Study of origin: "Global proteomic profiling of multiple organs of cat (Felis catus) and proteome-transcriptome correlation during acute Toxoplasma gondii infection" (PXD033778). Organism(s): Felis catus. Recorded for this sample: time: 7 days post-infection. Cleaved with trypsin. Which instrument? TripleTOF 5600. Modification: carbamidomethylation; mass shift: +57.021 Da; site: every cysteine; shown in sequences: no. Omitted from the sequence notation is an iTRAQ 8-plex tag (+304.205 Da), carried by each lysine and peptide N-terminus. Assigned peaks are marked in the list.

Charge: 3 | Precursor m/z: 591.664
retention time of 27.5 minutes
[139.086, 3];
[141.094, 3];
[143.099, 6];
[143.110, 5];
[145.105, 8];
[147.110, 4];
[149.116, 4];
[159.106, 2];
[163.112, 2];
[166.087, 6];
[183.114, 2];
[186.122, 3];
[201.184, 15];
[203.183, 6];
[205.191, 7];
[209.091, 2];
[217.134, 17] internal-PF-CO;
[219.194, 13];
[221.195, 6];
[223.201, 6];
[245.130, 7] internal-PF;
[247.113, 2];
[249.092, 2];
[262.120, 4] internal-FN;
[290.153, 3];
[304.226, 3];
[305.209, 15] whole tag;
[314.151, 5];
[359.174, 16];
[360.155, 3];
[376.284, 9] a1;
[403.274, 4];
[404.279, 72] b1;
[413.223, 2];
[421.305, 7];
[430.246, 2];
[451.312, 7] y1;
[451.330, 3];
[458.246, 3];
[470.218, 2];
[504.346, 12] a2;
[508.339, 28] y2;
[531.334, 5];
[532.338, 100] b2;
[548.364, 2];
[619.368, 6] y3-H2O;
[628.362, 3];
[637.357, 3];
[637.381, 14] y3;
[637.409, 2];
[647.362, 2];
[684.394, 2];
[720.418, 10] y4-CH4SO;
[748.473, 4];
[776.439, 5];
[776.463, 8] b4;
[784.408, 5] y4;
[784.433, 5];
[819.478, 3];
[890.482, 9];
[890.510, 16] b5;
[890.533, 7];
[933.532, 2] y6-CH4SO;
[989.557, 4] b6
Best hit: VQPFNVM[+15.9949]EGK
Chance of being right: 0.99
Calculated monoisotopic mass: 1771.9752 Da
Bond coverage: 8 of 9
Species: Felis catus